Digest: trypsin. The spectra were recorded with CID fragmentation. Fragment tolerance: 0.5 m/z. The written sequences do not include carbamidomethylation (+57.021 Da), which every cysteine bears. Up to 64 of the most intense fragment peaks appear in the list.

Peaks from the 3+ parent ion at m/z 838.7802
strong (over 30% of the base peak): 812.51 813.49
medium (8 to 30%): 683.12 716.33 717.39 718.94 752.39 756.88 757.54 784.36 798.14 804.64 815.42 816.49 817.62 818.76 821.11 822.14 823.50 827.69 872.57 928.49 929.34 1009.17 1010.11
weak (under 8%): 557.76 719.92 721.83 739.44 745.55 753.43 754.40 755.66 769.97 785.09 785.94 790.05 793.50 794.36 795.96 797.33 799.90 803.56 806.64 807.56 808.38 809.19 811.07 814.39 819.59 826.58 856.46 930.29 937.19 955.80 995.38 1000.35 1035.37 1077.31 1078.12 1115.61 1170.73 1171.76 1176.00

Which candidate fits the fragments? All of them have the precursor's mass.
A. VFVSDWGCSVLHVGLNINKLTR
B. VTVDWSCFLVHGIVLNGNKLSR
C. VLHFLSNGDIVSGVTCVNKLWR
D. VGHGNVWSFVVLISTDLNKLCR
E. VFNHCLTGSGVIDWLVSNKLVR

VFNHCLTGSGVIDWLVSNKLVR, candidate E. Looking at matched b and y ions, we get 2 for A, 6 for B, 10 for C, 4 for D and 13 for E.

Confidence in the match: 0.99
Peak annotations:
716.33	y6+
718.94	y19+++
756.88	y20+++
784.36	y14-H2O++
793.50	y14++
815.42	y7+
816.49	y7+ iso1
822.14	y15++
872.57	y16++
928.49	y8+
929.34	b8+
930.29	b8+ iso1
1009.17	y18++